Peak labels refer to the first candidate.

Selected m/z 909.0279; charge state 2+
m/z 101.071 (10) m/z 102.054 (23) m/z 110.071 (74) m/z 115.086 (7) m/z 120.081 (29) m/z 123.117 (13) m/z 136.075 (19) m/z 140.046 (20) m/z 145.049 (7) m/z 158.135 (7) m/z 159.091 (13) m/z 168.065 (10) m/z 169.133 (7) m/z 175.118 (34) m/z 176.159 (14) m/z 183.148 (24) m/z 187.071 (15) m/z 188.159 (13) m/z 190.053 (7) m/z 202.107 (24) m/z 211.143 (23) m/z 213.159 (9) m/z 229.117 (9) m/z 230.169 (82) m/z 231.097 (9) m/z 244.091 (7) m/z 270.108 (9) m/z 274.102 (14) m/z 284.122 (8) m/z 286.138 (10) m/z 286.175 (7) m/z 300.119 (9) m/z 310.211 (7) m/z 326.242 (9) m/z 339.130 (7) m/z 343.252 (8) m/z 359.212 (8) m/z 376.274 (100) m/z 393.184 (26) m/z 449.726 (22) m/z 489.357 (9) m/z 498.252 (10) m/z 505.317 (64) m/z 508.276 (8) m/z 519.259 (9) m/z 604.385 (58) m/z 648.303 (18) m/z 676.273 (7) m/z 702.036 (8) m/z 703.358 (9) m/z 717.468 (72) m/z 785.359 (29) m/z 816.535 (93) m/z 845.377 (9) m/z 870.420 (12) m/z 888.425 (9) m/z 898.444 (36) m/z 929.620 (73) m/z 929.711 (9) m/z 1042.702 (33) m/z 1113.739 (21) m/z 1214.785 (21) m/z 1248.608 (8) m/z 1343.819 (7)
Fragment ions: 376.274 y(1) +K(+229.16), 505.317 y(2) +E, 604.385 y(3) +V, 717.468 y(4) +L, 816.535 y(5) +V, 929.620 y(6) +I, 1042.702 y(7) +L, 1113.739 y(8) +A, 1214.785 y(9) +T, 1343.819 y(10) +E, 286.138 b(3) +VGE, 888.425 b(9), 870.420 b(9)-18, 187.071 int. GE, 213.159 int. IV, 229.117 int. VE, 231.097 int. TE, 274.102 int. GES, 286.175 int. TAL, 326.242 int. LIV, 102.054 imm E, 230.169 whole tag
ID: VGESTETALIVLVEK(+229.16) [99%]
Calculated mass: 1816.0396 Da | Precursor mass error: +0.9 ppm | Matched intensity: 54% | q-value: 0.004 | Protein: Calcium-transporting ATPase (NEMVEDRAFT_v1g160437, A7RM93) | Protein positions: 437-451

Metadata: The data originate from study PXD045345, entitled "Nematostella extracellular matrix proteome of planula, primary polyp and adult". The material is from Nematostella vectensis. Sample details: material: decellularized mesoglea (extracellular matrix). The digesting enzyme was trypsin. Note that the instrument was Q Exactive.